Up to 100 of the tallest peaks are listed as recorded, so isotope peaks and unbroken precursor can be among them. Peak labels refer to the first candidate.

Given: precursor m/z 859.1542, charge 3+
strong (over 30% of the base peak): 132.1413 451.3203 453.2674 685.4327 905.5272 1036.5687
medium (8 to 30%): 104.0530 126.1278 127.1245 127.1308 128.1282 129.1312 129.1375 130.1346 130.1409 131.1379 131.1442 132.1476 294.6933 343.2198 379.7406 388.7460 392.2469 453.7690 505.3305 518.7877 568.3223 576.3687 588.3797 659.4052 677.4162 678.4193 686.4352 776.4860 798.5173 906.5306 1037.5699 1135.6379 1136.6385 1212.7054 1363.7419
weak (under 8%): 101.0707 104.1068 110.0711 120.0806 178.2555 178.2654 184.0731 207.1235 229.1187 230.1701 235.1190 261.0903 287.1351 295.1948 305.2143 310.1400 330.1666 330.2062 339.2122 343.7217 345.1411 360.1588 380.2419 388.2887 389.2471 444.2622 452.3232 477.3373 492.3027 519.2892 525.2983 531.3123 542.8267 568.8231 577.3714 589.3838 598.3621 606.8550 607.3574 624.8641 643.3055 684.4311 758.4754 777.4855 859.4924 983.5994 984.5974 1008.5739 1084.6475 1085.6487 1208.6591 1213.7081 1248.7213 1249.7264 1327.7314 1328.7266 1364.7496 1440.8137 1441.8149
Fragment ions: 101.0707: imm. Q, 104.0530: imm. M, 110.0711: imm. H, 126.1278: reporter, 127.1245: reporter, 127.1308: reporter, 128.1282: reporter, 129.1312: reporter, 129.1375: reporter, 130.1346: reporter, 130.1409: reporter, 131.1379: reporter, 131.1442: reporter, 132.1413: reporter, 132.1476: reporter, 207.1235: internal PH-CO, 229.1187: internal VE, 235.1190: internal PH, 261.0903: internal EM, 287.1351: internal TGQ, 294.6933: y2^2+, 295.1948: y2^2+ 13C, 305.2143: intact tag, 330.1666: internal TVE, 343.2198: y3^2+, 343.7217: y3^2+ 13C, 345.1411: internal DGAT, 360.1588: internal VEM, 392.2469: b1, 451.3203: y1, 452.3232: y1 13C, 477.3373: a2, 492.3027: y6^2+, 505.3305: b2, 542.8267: y7^2+, 576.3687: b3, 577.3714: b3 13C, 588.3797: y2, 589.3838: y2 13C, 606.8550: y9^2+, 607.3574: y9^2+ 13C, 659.4052: b4-H2O, 677.4162: b4, 678.4193: b4 13C, 685.4327: y3, 686.4352: y3 13C, 758.4754: b5-H2O, 776.4860: b5, 777.4855: b5 13C, 798.5173: y4, 905.5272: b6, 906.5306: b6 13C, 983.5994: y6, 984.5974: y6 13C, 1008.5739: a7, 1036.5687: b7, 1037.5699: b7 13C, 1084.6475: y7, 1085.6487: y7 13C, 1135.6379: b8, 1136.6385: b8 13C, 1212.7054: y9, 1213.7081: y9 13C, 1248.7213: b9, 1249.7264: b9 13C, 1327.7314: y10, 1328.7266: y10 13C, 1363.7419: b10, 1364.7496: b10 13C, 1440.8137: y11, 1441.8149: y11 13C
Top candidate: (+304.21)-SIATVEMVIDGATGQLPHK(+304.21) (confident, 99%)
Modifications: a TMTpro tag on the N-terminus and a TMTpro tag on K19
Theoretical neutral mass: 2574.4337 Da
Error: +2.8 ppm
Share of listed intensity explained: 81%
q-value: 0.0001
Protein match: Titin (Ttn, A2ASS6)
Residues: 233-251
Taxon: Mus musculus
Observed mass: 2574.441 Da
Residues the ladder does not order: G11-A12, G14-Q15

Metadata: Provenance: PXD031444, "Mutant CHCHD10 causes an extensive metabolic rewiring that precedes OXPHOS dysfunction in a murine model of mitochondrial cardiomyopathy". Source organism: Mus musculus. The sample: material: heart. The protease here was trypsin. Fragment spectra were generated by HCD and measured on Orbitrap Fusion Lumos.